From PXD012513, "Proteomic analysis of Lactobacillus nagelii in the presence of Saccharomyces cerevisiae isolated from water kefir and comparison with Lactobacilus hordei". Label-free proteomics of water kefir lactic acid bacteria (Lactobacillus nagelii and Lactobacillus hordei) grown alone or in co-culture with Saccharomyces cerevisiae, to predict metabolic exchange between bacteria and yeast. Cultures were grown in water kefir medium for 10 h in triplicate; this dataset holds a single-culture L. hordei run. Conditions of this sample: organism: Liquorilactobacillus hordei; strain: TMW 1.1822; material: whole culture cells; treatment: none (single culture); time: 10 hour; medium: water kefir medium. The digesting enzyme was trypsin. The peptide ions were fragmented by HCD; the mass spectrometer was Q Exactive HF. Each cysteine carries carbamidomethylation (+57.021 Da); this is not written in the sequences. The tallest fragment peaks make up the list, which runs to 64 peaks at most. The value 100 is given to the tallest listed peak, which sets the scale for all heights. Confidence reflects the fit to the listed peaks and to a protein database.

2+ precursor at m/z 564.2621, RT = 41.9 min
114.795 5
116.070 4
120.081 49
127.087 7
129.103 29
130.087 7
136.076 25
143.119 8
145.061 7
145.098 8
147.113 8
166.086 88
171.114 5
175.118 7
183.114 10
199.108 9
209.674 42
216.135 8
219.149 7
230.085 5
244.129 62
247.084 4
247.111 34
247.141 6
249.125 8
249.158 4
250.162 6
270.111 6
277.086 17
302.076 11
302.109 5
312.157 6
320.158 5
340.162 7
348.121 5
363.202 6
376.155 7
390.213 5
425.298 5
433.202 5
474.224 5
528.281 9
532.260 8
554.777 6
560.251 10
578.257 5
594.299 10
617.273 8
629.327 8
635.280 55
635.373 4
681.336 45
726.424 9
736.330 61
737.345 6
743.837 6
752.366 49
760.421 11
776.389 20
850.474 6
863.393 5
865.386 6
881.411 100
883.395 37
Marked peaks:
120.081,immonium F
175.118,y1
183.114,b2-CH4SO
247.111,b2
312.157,b3-CH4SO
348.121,int(M(ox)EA)
376.155,b3
390.213,y3
532.260,precursor-CH4SO++
594.299,y5
681.336,y6
752.366,y7
863.393,y8-H2O
881.411,y8
Best candidate: VM(ox)EASGFSQR - firm
Calculated mass: 1126.5077 Da
Explained intensity: 33%
Bonds covered: 6 of 9
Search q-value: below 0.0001
Protein: FAD-dependent oxidoreductase (BSQ49_11245, A0A3Q8CZB4)
Organism: Liquorilactobacillus hordei
Neutral mass: 1126.510 Da